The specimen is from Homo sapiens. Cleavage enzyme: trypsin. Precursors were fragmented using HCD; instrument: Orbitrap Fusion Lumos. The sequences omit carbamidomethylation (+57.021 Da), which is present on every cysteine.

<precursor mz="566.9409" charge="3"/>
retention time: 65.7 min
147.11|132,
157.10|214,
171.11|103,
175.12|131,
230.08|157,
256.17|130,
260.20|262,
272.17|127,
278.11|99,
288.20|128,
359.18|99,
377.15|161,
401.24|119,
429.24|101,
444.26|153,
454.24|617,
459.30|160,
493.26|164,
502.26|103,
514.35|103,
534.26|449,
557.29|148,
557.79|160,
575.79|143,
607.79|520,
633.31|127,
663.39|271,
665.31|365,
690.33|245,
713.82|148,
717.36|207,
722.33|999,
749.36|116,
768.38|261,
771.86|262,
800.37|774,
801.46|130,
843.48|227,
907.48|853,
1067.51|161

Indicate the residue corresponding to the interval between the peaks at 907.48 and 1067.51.
Gap: 160.03 | Match: cysteine (C) with carbamidomethylation | Residue mass: 160.03

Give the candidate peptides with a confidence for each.
VGVNDFCPM[Oxidation]GFGVKR
Certainty: confident, 99%

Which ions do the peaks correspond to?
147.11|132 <?>,
157.10|214 <b2>,
171.11|103 <?>,
175.12|131 <y1>,
230.08|157 <internal ND>,
256.17|130 <b3>,
260.20|262 <?>,
272.17|127 <?>,
278.11|99 <?>,
288.20|128 <?>,
359.18|99 <?>,
377.15|161 <internal NDF>,
401.24|119 <?>,
429.24|101 <?>,
444.26|153 <?>,
454.24|617 <y8²⁺>,
459.30|160 <y4>,
493.26|164 <?>,
502.26|103 <y9-CH4SO²⁺>,
514.35|103 <?>,
534.26|449 <y9²⁺>,
557.29|148 <?>,
557.79|160 <?>,
575.79|143 <y10-CH4SO²⁺>,
607.79|520 <y10²⁺>,
633.31|127 <y11-CH4SO²⁺>,
663.39|271 <y6>,
665.31|365 <y11²⁺>,
690.33|245 <y12-CH4SO²⁺>,
713.82|148 <y12-NH3²⁺>,
717.36|207 <?>,
722.33|999 <y12²⁺>,
749.36|116 <?>,
768.38|261 <y14-CH4SO²⁺>,
771.86|262 <y13²⁺>,
800.37|774 <y14²⁺>,
801.46|130 <?>,
843.48|227 <y8-CH4SO>,
907.48|853 <y8>,
1067.51|161 <y9>

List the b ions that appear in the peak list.
b2 and b3.

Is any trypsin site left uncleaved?
1 missed: after K14.